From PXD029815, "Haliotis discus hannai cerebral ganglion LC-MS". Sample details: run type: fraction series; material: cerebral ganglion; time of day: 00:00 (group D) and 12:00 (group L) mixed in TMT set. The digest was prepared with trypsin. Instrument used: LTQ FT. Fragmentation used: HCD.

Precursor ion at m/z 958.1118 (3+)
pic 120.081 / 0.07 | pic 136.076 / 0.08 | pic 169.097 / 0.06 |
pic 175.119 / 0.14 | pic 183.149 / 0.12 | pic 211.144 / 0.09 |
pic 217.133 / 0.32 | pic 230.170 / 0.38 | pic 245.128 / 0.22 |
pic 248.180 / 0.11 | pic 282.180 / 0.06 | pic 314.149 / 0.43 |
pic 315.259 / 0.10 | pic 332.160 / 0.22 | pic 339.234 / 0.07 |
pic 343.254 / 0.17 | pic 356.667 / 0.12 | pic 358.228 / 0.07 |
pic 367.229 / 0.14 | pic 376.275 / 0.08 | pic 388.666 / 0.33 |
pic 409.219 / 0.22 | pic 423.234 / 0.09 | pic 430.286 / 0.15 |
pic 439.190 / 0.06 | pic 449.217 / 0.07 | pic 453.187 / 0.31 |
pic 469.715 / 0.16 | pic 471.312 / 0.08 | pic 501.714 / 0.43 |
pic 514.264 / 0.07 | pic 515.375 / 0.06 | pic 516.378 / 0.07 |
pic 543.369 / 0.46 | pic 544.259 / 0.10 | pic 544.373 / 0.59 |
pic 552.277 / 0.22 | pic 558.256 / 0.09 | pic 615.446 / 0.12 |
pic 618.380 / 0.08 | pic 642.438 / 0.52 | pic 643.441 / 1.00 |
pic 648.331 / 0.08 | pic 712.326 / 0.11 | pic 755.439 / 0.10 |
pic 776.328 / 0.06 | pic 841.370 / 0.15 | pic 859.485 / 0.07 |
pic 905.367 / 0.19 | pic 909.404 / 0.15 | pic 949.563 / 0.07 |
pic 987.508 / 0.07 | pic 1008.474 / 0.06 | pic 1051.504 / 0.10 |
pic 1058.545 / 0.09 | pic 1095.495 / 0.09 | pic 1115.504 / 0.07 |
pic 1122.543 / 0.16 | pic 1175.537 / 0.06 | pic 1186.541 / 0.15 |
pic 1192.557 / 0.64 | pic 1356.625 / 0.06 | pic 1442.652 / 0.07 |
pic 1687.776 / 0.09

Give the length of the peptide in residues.
The peptide has 22 residues.

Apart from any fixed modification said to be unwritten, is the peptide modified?
Affirmative: a TMT 6/10/11-plex tag on the N-terminus, oxidation on M2 and oxidation on M3.

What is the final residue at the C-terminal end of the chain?
Residue: arginine (R).

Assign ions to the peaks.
{"y1": 175.119, "y3": 423.234, "y4": 552.277, "y7": 909.404, "y8": 1008.474, "y9": 1095.495, "y10": 1192.557, "y12": 1442.652, "b1": 367.229, "b2": 514.264, "b4": 776.328, "b4 2+": 388.666, "b5": 905.367, "b5 2+": 453.187, "b6 2+": 501.714, "b7": 1115.504, "b7 2+": 558.256, "b8": 1186.541, "y10-NH3": 1175.537, "b4-CH4SO": 712.326, "b5-CH4SO": 841.370, "b7-CH4SO": 1051.504, "b8-CH4SO": 1122.543, "a1": 339.234, "int PLA": 282.180, "int PFS-H2O": 314.149, "int PFS": 332.160, "imm(F)": 120.081, "imm(Y)": 136.076, "tag ion": 230.170}

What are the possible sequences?
(tmt)-HM(ox)M(ox)DEPLAPFSYPSVNQDEFTR [0.99]

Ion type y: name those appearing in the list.
y1, y3, y4, y7, y8, y9, y10 and y12.

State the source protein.
Hemocyanin type 2 (A0A7R6MNQ8), residues 3120 to 3141.

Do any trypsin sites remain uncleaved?
Missed sites: 0.